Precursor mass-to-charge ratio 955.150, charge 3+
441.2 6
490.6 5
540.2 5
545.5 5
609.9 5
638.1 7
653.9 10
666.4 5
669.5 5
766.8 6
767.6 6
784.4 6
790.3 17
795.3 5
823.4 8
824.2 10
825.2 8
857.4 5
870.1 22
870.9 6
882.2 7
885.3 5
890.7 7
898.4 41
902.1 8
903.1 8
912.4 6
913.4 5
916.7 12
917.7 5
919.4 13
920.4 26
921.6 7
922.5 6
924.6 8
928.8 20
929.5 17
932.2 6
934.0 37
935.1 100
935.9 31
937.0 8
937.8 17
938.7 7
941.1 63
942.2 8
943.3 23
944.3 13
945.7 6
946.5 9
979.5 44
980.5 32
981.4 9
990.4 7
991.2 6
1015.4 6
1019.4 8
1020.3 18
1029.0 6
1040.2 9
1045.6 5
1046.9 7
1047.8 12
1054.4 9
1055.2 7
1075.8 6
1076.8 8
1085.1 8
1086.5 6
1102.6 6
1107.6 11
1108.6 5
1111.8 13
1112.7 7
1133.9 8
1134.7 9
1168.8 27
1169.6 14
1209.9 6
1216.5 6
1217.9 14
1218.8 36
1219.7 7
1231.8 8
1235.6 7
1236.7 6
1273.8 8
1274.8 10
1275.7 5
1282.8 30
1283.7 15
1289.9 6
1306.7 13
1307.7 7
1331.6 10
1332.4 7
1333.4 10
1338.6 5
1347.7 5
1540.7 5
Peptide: [Carbamyl]-QKEVNENFAIDLIAQQPVNEVEHR (moderate)
Neutral mass: 2862.428 Da
Fragment assignments: [(441.2, "y3"), (540.2, "y4"), (653.9, "y11(2+)"), (669.5, "y5"), (824.2, "y14(2+)"), (870.1, "b15-H2O(2+)"), (885.3, "b7"), (898.4, "y23(3+)"), (916.7, "y16(2+)"), (934.0, "b16-H2O(2+)"), (943.3, "b16(2+)"), (979.5, "y8"), (980.5, "y8+i"), (1015.4, "b8-NH3"), (1086.5, "b9-NH3"), (1107.6, "y9"), (1108.6, "y9+i"), (1111.8, "y19(2+)"), (1168.8, "y20(2+)"), (1216.5, "b10"), (1217.9, "y21(2+)"), (1235.6, "y10"), (1236.7, "y10+i"), (1273.8, "y22-H2O(2+)"), (1282.8, "y22(2+)"), (1306.7, "y11"), (1307.7, "y11+i"), (1331.6, "b11"), (1332.4, "b11+i")]

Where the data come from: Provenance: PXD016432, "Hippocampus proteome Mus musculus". The sample is from Mus musculus. Digestion enzyme: trypsin. Instrument = Orbitrap Fusion ETD; fragmentation = CID. Expect fragment mass errors of up to 0.5 m/z.